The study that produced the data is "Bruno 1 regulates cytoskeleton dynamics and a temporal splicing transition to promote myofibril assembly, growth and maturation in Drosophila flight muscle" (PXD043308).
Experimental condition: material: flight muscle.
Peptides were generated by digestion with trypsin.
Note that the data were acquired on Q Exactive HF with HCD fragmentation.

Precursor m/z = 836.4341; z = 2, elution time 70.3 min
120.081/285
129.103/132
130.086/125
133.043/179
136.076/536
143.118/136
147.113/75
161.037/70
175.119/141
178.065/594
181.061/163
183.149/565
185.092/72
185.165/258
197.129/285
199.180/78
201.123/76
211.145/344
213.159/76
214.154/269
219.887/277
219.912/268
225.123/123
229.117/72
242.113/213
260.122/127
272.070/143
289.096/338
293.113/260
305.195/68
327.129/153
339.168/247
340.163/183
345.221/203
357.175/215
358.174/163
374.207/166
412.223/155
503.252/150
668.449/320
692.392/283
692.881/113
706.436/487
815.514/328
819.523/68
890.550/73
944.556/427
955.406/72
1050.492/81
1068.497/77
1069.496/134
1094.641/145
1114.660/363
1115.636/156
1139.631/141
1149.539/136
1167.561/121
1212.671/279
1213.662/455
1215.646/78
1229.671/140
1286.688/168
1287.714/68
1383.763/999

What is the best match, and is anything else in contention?
C(cam)QPGDGIEFPLILGR
Match confidence: 99%
Next best: none

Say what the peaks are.
* 175.119 = y1
* 345.221 = y3
* 668.449 = y6
* 815.514 = y7
* 944.556 = y8
* 1114.660 = y10
* 1383.763 = y13
* 289.096 = b2
* 1212.671 = y11-NH3
* 272.070 = b2-NH3
* 133.043 = a1
* 327.129 = internal PGDG
* 120.081 = Imm-F

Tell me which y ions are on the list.
y1, y3, y6, y7, y8, y10 and y13.

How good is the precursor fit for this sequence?
Calculation gives m/z 836.4298, hence an error of +5.2 ppm.

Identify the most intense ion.
Peak at m/z 1383.763, assigned y13: the last 13 residues (PGDGIEFPLILGR), charge 1+.